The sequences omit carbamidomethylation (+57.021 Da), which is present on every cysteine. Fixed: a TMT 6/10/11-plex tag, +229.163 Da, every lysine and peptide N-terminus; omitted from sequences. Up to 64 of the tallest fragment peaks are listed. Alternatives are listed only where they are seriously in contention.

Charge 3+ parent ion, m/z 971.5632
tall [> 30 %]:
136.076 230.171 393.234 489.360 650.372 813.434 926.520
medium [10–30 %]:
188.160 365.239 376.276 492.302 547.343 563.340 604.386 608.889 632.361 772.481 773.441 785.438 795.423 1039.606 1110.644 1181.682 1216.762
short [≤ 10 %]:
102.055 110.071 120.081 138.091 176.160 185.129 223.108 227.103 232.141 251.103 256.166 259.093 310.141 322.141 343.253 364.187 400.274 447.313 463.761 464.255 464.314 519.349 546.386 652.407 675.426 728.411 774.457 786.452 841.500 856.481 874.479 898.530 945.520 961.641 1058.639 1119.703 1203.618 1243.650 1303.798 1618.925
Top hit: YVASYLLAALGGNSSPSAKDIK - high
Mods: only the fixed ones
Formula: C124[13C]12H221N28[15N]3O38
Precursor error: +1.7 ppm
Bond coverage: 17 of 21
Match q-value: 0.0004
Observed mass: 2911.668 Da
Residues the ladder does not order: G11-S14, S17-A18
Fragment annotation:
| m/z | ion |
|---|---|
| 136.08 | Imm-Y |
| 185.13 | int. LA |
| 223.11 | int. SY-CO |
| 230.17 | tag ion |
| 251.10 | int. SY |
| 256.17 | int. LAA |
| 322.14 | int. ASY |
| 364.19 | int. SYL |
| 365.24 | a1+ |
| 376.28 | y1+ |
| 393.23 | b1+ |
| 464.31 | a2+ |
| 489.36 | y2+ |
| 492.30 | b2+ |
| 563.34 | b3+ |
| 604.39 | y3+ |
| 608.89 | y7++ |
| 632.36 | b4-H2O+ |
| 650.37 | b4+ |
| 652.41 | y8++ |
| 728.41 | int. PSAKD |
| 785.44 | a5+ |
| 795.42 | b5-H2O+ |
| 813.43 | b5+ |
| 841.50 | int. PSAKDI |
| 898.53 | a6+ |
| 926.52 | b6+ |
| 961.64 | y4+ |
| 1039.61 | b7+ |
| 1110.64 | b8+ |
| 1119.70 | y6+ |
| 1181.68 | b9+ |
| 1216.76 | y7+ |
| 1303.80 | y8+ |
| 1618.93 | y12+ |

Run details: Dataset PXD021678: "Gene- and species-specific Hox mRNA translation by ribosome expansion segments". Sample source (organism): Mus musculus. The sample: strain: C3H/10T1/2; material: cell lysate; extract: 4xS1m aptamer RNA pulldown, RNase A eluate. Digested with trypsin. Mass spectrometer: LTQ Orbitrap Elite. Fragmentation method: HCD.